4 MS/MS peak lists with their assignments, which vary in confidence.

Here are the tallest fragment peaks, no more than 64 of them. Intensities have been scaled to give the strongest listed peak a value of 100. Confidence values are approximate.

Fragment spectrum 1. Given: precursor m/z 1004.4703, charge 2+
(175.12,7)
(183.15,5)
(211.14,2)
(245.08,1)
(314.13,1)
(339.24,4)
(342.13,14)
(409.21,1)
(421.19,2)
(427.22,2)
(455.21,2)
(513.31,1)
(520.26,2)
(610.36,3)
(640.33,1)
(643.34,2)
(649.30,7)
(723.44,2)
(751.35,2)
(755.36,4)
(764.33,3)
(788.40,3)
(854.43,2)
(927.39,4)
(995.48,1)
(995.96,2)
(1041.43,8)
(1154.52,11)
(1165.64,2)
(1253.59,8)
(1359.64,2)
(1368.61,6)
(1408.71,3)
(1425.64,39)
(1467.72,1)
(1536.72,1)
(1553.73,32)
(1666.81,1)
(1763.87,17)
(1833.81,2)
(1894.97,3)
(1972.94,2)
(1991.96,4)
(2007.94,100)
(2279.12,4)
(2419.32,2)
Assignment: [Formyl]-SEPIKGDVLNYDEVMDR
Certainty: leaning
Next best: S[Formyl]EPIKGDVLNYDEVMDR - doubtful
Precursor neutral mass: 2006.926 Da
Ion assignments (first sequence):
(175.12,7) = y_1
(183.15,5) = int PI-CO
(211.14,2) = int PI
(245.08,1) = b_2
(314.13,1) = a_3
(339.24,4) = int PIK
(342.13,14) = b_3
(409.21,1) = ?
(421.19,2) = y_3
(427.22,2) = a_4
(455.21,2) = b_4
(513.31,1) = ?
(520.26,2) = y_4
(610.36,3) = int PIKGDV
(640.33,1) = b_6
(643.34,2) = ?
(649.30,7) = y_5
(723.44,2) = ?
(751.35,2) = ?
(755.36,4) = b_7
(764.33,3) = y_6
(788.40,3) = ?
(854.43,2) = b_8
(927.39,4) = y_7
(995.48,1) = ?
(995.96,2) = precursor-NH3^2
(1041.43,8) = y_8
(1154.52,11) = y_9
(1165.64,2) = ?
(1253.59,8) = y_10
(1359.64,2) = b_12
(1368.61,6) = y_11
(1408.71,3) = ?
(1425.64,39) = y_12
(1467.72,1) = ?
(1536.72,1) = ?
(1553.73,32) = y_13
(1666.81,1) = y_14
(1763.87,17) = y_15
(1833.81,2) = b_16
(1894.97,3) = ?
(1972.94,2) = ?
(1991.96,4) = ?
(2007.94,100) = precursor
(2279.12,4) = ?
(2419.32,2) = ?

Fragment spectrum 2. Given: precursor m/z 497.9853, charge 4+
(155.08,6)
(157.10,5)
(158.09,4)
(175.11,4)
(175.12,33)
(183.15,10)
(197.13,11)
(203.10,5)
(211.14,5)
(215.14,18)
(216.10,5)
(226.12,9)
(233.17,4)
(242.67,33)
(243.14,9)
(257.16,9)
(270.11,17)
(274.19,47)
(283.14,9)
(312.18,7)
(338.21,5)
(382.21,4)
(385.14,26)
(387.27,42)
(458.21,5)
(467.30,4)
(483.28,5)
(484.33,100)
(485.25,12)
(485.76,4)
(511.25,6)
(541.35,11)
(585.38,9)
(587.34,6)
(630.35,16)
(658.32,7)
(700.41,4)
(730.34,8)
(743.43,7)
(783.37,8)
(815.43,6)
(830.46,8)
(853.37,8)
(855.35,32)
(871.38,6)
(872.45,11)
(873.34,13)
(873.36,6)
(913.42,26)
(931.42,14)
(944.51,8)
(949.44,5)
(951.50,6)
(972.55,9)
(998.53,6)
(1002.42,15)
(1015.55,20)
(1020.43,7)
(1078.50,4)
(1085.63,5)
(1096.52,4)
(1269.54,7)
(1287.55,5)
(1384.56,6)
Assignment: ELLSQYDFPGDDTPIVR and an aluminium ion in place of three protons (+23.958 Da), position not fixed by the fragments
Certainty: fairly confident
Precursor neutral mass: 1987.912 Da
Ion assignments:
(155.08,6) = int PG
(157.10,5) = ?
(158.09,4) = y_1-NH3
(175.11,4) = ?
(175.12,33) = y_1
(183.15,10) = int PI-CO
(197.13,11) = ?
(203.10,5) = ?
(211.14,5) = int PI
(215.14,18) = ?
(216.10,5) = int SQ
(226.12,9) = ?
(233.17,4) = ?
(242.67,33) = y_4^2
(243.14,9) = ?
(257.16,9) = y_2-NH3
(270.11,17) = int PGD
(274.19,47) = y_2
(283.14,9) = ?
(312.18,7) = ?
(338.21,5) = ?
(382.21,4) = ?
(385.14,26) = int PGDD
(387.27,42) = y_3
(458.21,5) = ?
(467.30,4) = y_4-NH3
(483.28,5) = ?
(484.33,100) = y_4
(485.25,12) = y_9^2
(485.76,4) = ?
(511.25,6) = ?
(541.35,11) = ?
(585.38,9) = y_5
(587.34,6) = ?
(630.35,16) = ?
(658.32,7) = ?
(700.41,4) = ?
(730.34,8) = ?
(743.43,7) = ?
(783.37,8) = ?
(815.43,6) = y_7
(830.46,8) = ?
(853.37,8) = ?
(855.35,32) = b_7-H2O
(871.38,6) = ?
(872.45,11) = y_8
(873.34,13) = ?
(873.36,6) = b_7
(913.42,26) = ?
(931.42,14) = ?
(944.51,8) = ?
(949.44,5) = ?
(951.50,6) = y_9-H2O
(972.55,9) = ?
(998.53,6) = ?
(1002.42,15) = b_8-H2O
(1015.55,20) = ?
(1020.43,7) = b_8
(1078.50,4) = ?
(1085.63,5) = ?
(1096.52,4) = ?
(1269.54,7) = ?
(1287.55,5) = ?
(1384.56,6) = ?

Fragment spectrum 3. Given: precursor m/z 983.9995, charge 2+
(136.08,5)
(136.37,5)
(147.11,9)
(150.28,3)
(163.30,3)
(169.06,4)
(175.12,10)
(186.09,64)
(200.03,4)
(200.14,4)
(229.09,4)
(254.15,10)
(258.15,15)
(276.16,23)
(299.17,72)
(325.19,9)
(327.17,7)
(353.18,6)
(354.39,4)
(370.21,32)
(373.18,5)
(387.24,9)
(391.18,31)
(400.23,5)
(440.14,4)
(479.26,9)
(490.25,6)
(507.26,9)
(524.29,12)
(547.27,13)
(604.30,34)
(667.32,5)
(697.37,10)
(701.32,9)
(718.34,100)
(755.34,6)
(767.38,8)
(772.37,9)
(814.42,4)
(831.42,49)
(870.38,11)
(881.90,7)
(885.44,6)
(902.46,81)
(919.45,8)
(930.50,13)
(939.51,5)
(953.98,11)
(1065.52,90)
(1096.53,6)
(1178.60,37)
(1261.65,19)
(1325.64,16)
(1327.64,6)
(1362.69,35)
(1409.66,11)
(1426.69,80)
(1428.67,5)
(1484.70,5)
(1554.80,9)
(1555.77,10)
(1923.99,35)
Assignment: ANLAK[Carbamyl]TM[Oxidation]LYAINGGVDEK
Certainty: fairly confident
Modified residues: carbamylation on K5 and oxidation on M7
Formula: C84H139N23O29S
Calculated monoisotopic mass: 1965.9830 Da
Intensity explained: 62%
Precursor neutral mass: 1965.984 Da
Order not fixed by the main ion series: A1-N2, L8-A10
Ion assignments:
(136.08,5) = imm. Y
(136.37,5) = ?
(147.11,9) = y_1
(150.28,3) = ?
(163.30,3) = ?
(169.06,4) = b_2-NH3
(175.12,10) = ?
(186.09,64) = b_2
(200.03,4) = ?
(200.14,4) = ?
(229.09,4) = int NGG
(254.15,10) = ?
(258.15,15) = y_2-H2O
(276.16,23) = y_2
(299.17,72) = b_3
(325.19,9) = ?
(327.17,7) = ?
(353.18,6) = b_4-NH3
(354.39,4) = ?
(370.21,32) = b_4
(373.18,5) = y_3-H2O
(387.24,9) = ?
(391.18,31) = y_3
(400.23,5) = ?
(440.14,4) = ?
(479.26,9) = ?
(490.25,6) = y_4
(507.26,9) = ?
(524.29,12) = b_5-NH3
(547.27,13) = y_5
(604.30,34) = y_6
(667.32,5) = ?
(697.37,10) = ?
(701.32,9) = y_7-NH3
(718.34,100) = y_7
(755.34,6) = ?
(767.38,8) = ?
(772.37,9) = b_7-NH3
(814.42,4) = ?
(831.42,49) = y_8
(870.38,11) = ?
(881.90,7) = ?
(885.44,6) = b_8-NH3
(902.46,81) = ?
(919.45,8) = ?
(930.50,13) = ?
(939.51,5) = ?
(953.98,11) = ?
(1065.52,90) = ?
(1096.53,6) = ?
(1178.60,37) = y_11
(1261.65,19) = y_12-CH4SO
(1325.64,16) = y_12
(1327.64,6) = ?
(1362.69,35) = y_13-CH4SO
(1409.66,11) = y_13-NH3
(1426.69,80) = y_13
(1428.67,5) = ?
(1484.70,5) = ?
(1554.80,9) = ?
(1555.77,10) = ?
(1923.99,35) = ?

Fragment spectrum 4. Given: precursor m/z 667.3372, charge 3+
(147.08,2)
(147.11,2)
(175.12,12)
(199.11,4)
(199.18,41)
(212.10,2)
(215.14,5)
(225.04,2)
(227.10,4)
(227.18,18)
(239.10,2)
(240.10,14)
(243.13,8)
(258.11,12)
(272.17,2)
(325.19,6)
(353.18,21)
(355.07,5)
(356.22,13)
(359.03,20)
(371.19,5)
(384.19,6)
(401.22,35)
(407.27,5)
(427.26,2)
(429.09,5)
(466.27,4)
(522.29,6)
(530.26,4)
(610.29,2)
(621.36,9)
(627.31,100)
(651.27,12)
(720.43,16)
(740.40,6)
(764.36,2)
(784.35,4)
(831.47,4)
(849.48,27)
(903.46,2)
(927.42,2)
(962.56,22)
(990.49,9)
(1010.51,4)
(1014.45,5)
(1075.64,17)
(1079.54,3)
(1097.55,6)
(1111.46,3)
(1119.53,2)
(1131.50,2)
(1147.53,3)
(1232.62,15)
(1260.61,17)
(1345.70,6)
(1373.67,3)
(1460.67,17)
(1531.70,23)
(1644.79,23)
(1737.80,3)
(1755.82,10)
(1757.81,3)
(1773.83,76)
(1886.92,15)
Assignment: IIELAGYLDSYIPEPER plus a sodium ion in place of a proton (+21.982 Da), site not determined
Certainty: fairly confident
Precursor neutral mass: 1998.990 Da
Ion assignments:
(147.08,2) = ?
(147.11,2) = ?
(175.12,12) = y_1
(199.11,4) = int PE-CO
(199.18,41) = a_2
(212.10,2) = ?
(215.14,5) = int IE-CO
(225.04,2) = ?
(227.10,4) = int PE
(227.18,18) = b_2
(239.10,2) = ?
(240.10,14) = ?
(243.13,8) = int IE
(258.11,12) = ?
(272.17,2) = ?
(325.19,6) = ?
(353.18,21) = ?
(355.07,5) = ?
(356.22,13) = b_3
(359.03,20) = ?
(371.19,5) = int ELAG
(384.19,6) = y_3-NH3
(401.22,35) = y_3
(407.27,5) = ?
(427.26,2) = int IELA
(429.09,5) = ?
(466.27,4) = ?
(522.29,6) = ?
(530.26,4) = y_4
(610.29,2) = y_5-NH3
(621.36,9) = ?
(627.31,100) = y_5
(651.27,12) = ?
(720.43,16) = ?
(740.40,6) = y_6
(764.36,2) = ?
(784.35,4) = ?
(831.47,4) = ?
(849.48,27) = ?
(903.46,2) = y_7
(927.42,2) = ?
(962.56,22) = ?
(990.49,9) = y_8
(1010.51,4) = b_9
(1014.45,5) = ?
(1075.64,17) = ?
(1079.54,3) = b_10-H2O
(1097.55,6) = b_10
(1111.46,3) = ?
(1119.53,2) = ?
(1131.50,2) = ?
(1147.53,3) = ?
(1232.62,15) = a_11
(1260.61,17) = b_11
(1345.70,6) = ?
(1373.67,3) = ?
(1460.67,17) = y_12
(1531.70,23) = y_13
(1644.79,23) = y_14
(1737.80,3) = ?
(1755.82,10) = y_15-H2O
(1757.81,3) = ?
(1773.83,76) = y_15
(1886.92,15) = y_16

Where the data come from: The specimen is from Enterobacter cloacae. Digestion was done with trypsin. These spectra were measured on Q Exactive Plus. The software merged each recognised isotope cluster into one peak at charge 1.